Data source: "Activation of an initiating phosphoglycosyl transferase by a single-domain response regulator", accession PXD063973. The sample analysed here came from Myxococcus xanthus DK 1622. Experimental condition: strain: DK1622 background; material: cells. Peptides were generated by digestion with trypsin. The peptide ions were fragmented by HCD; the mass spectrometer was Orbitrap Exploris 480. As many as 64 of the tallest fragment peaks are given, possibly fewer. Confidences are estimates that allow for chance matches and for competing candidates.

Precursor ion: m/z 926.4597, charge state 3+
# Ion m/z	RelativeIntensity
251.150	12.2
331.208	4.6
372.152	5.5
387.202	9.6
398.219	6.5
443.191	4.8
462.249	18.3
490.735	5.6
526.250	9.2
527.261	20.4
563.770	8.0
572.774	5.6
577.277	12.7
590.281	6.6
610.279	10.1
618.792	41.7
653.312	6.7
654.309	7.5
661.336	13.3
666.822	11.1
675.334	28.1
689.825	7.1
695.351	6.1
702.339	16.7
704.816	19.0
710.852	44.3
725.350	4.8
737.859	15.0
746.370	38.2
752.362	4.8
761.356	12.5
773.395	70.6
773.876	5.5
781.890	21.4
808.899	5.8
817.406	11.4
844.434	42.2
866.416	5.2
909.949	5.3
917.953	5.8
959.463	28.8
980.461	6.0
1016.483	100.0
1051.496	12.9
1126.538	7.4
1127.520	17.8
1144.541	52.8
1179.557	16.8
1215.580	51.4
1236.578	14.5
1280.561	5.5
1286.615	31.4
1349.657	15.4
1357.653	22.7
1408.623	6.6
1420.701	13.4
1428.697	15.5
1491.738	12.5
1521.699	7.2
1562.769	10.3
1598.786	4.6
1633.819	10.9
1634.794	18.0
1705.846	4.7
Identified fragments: b2 251.150, y3 331.208, int. AQGD 372.152, y7^2+ 387.202, b3 398.219, y4 462.249, b9^2+ 490.735, b10^2+ 526.250, b4 527.261, y11-H2O^2+ 563.770, y11^2+ 572.774, y5 577.277, b11^2+ 590.281, b12-NH3^2+ 610.279, b12^2+ 618.792, b13-NH3^2+ 666.822, b13^2+ 675.334, b6 695.351, b14-NH3^2+ 702.339, b14^2+ 710.852, b15-NH3^2+ 737.859, b15^2+ 746.370, y7 773.395, b16^2+ 781.890, b17-NH3^2+ 808.899, b17^2+ 817.406, y8 844.434, b8 866.416, b19^2+ 909.949, y9 959.463, b9 980.461, y10 1016.483, b10 1051.496, y11-H2O 1126.538, y11-NH3 1127.520, y11 1144.541, b11 1179.557, y12 1215.580, b12 1236.578, y13 1286.615, b13 1349.657, y14 1357.653, b14 1420.701, y15 1428.697, b15 1491.738, b16 1562.769, y17 1598.786, b17 1633.819
Leading candidate: LHFEPAGNNAQGLAAAAQGDAPVDMVGR - highly likely
Modifications: none
Theoretical neutral mass: 2776.3351 Da
Share of listed intensity explained: 88%
Protein: Lipoprotein (MXAN_6978, Q1CWY1)
Observed mass: 2776.357 Da
Stretches of unproven order: L1-H2, P5-A6, G7-N8, P22-V23, V26-R28
Looks chimeric with: TLNDMRQEYEQLIAK [z=2] - b10 1280.561, b11 1408.623, b12 1521.699, b13 1634.794